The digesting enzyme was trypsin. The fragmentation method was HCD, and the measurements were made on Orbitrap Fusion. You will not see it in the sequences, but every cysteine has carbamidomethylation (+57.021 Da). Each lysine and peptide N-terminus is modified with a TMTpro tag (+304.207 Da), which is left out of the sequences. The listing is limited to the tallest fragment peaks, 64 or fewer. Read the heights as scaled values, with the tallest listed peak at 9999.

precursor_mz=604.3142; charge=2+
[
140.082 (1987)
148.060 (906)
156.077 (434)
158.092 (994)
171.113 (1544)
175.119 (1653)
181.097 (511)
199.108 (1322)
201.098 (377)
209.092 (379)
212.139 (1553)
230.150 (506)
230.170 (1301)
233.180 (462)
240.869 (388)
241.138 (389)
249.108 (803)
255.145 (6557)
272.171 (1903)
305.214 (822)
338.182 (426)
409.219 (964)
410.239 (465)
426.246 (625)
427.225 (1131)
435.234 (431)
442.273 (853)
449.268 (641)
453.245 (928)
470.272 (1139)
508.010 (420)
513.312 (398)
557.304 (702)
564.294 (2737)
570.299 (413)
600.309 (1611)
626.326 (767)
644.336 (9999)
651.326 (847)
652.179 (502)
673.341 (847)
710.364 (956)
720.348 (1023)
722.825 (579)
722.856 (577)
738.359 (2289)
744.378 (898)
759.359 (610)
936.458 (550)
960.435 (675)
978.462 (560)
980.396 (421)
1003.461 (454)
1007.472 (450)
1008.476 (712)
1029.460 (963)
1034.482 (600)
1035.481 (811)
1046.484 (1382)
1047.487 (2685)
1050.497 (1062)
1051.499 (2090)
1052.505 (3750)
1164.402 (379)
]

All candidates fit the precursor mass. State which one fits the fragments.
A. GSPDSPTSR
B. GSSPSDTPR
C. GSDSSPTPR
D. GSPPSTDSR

Which one? C, GSDSSPTPR. Looking at matched b and y ions, we get 3 for A, 5 for B, 11 for C and 3 for D.

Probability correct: 99%
Assignments: 644.336 = y6, 255.145 = y2-NH3, 564.294 = b3, 738.359 = b5, 272.171 = y2, 175.119 = y1, 171.113 = int PT-CO, 199.108 = int PT, 470.272 = y4, 720.348 = b5-H2O, 158.092 = y1-NH3, 710.364 = a5, 453.245 = y4-NH3, 651.326 = b4, 305.214 = tag ion, 626.326 = y6-H2O, 557.304 = y5, 449.268 = b2, 759.359 = y7, 936.458 = b7, 181.097 = int PT-H2O